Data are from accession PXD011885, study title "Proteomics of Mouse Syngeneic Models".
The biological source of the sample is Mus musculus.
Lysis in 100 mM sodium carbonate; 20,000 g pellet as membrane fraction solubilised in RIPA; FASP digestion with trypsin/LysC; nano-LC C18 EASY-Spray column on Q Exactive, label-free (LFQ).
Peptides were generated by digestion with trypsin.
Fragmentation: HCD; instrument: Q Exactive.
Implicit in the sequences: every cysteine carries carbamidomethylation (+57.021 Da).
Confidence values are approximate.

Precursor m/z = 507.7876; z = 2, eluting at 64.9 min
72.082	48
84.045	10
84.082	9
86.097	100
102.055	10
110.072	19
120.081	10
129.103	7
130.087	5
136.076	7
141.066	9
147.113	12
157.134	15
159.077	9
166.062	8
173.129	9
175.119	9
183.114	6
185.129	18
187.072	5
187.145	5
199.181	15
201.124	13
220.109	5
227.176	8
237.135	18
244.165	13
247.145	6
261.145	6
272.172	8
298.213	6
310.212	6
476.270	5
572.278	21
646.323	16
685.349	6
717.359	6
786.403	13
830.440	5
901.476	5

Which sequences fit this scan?
LAIDTWAPK (99%)

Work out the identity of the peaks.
{"Imm-L/I": 86.097, "b_2": 185.129, "a_2": 157.134, "y_2": 244.165, "y_1": 147.113, "Imm-K-NH3": 84.082, "y_1-H2O": 129.103, "y_6": 717.359, "b_3": 298.213, "y_1-NH3": 130.087, "y_7": 830.440, "y_8": 901.476}

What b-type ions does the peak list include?
b2 and b3.